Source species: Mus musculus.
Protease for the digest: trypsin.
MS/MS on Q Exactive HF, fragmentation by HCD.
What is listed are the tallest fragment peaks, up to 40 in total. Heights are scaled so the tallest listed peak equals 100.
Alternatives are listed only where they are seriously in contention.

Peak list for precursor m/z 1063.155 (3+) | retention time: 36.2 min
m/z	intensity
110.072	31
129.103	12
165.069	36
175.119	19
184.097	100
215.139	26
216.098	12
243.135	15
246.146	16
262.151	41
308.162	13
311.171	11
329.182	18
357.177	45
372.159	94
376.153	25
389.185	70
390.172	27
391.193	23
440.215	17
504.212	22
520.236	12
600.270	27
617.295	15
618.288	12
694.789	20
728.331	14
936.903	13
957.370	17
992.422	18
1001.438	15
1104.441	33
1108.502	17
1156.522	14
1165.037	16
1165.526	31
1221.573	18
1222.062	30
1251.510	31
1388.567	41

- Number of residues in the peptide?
  25 amino acid residues.

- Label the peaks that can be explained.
  y1 at 175.119 | y2 at 262.151 | y3 at 391.193 | y4 at 520.236 | y7 at 957.370 | y8 at 1104.441 | y9 at 1251.510 | y10 at 1388.567 | y10^2+ at 694.789 | y15^2+ at 936.903 | y20^2+ at 1221.573 | b2 at 243.135 | b3 at 390.172 | b4 at 618.288 | y16-17^2+ at 992.422 | b3-18 at 372.159 | b4-18 at 600.270 | b5-18 at 728.331 | a2 at 215.139 | int NT at 216.098 | int LNT-18 at 311.171 | int LNT at 329.182 | int K[+100.0160]Q at 357.177 | int M[+15.9949]K[+100.0160] at 376.153 | int M[+15.9949]K[+100.0160]Q at 504.212 | int LM[+15.9949]K[+100.0160]Q at 617.295 | immonium H at 110.072

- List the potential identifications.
  ELM[+15.9949]K[+100.0160]QLNTIQNAEAVHFFC[+57.0215]NYEESR (confidence 99%)

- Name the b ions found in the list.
  b2, b3 and b4.

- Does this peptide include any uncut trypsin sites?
  Missed sites: 0.

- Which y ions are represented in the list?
  y1, y2, y3, y4, y7, y8, y9, y10, y15 and y20.